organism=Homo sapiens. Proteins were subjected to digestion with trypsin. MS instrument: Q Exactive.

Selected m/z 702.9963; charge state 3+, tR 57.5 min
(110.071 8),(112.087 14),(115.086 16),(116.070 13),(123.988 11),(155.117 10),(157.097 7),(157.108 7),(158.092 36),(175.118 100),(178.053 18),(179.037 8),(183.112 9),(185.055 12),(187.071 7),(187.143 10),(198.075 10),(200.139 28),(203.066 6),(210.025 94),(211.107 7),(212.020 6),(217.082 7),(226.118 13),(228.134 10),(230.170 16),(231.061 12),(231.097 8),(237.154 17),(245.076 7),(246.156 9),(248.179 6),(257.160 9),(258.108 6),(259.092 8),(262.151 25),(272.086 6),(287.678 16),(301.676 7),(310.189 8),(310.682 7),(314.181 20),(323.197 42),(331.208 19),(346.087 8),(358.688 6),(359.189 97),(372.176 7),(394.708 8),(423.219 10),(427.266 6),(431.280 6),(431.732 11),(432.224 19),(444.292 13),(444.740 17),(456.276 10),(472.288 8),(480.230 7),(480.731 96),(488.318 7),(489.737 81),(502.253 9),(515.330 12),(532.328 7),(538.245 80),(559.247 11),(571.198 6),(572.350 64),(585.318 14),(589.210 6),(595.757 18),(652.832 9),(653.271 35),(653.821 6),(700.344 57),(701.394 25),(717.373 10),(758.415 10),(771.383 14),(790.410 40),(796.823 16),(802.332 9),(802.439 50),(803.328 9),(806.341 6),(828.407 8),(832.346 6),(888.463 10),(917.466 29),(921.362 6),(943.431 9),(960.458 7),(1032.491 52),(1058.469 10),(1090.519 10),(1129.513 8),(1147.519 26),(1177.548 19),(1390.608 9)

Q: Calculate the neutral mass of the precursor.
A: First m/z − 1.00728, then × 3: 2105.967 Da.

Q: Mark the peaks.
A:
112.087: imm(R-NH3)
157.097: int GV
157.108: y1-H2O
158.092: y1-NH3
175.118: y1
187.071: int DA
203.066: int DN[Deamidated]-CO
217.082: int DT
230.170: intact tag
231.061: int DN[Deamidated]
231.097: int TE
237.154: b2^2
245.076: int ED
257.160: y2-NH3
258.108: int EGA
301.676: b3^2
314.181: y3-NH3
331.208: y3
346.087: int DN[Deamidated]D
359.189: b4^2
394.708: b5^2
423.219: b6^2
427.266: y4-NH3
444.292: y4
456.276: b2-NH3
480.731: b7^2
515.330: y5
538.245: b8^2
572.350: y6
585.318: b3-NH3
595.757: b9^2
653.271: b10^2
700.344: b4-NH3
701.394: y7
717.373: b4
771.383: b5-NH3
796.823: b13^2
802.439: y8
828.407: b6-NH3
832.346: b14^2
917.466: y9
943.431: b7-NH3
960.458: b7
1032.491: y10
1129.513: y11-H2O
1147.519: y11
1390.608: y14

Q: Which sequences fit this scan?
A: [TMT6plex]-SREDAGDN[Deamidated]DDTEGAIGVR
How sure: confident, 99%

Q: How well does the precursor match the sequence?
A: Computed m/z 702.9961, giving +0.3 ppm error.

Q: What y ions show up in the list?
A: y1, y3, y4, y5, y6, y7, y8, y9, y10, y11 and y14.

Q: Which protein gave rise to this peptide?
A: Probable ATP-dependent RNA helicase DDX47 (DDX47, Q9H0S4), residues 424 to 441.

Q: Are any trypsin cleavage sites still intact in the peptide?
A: 1 (after R2).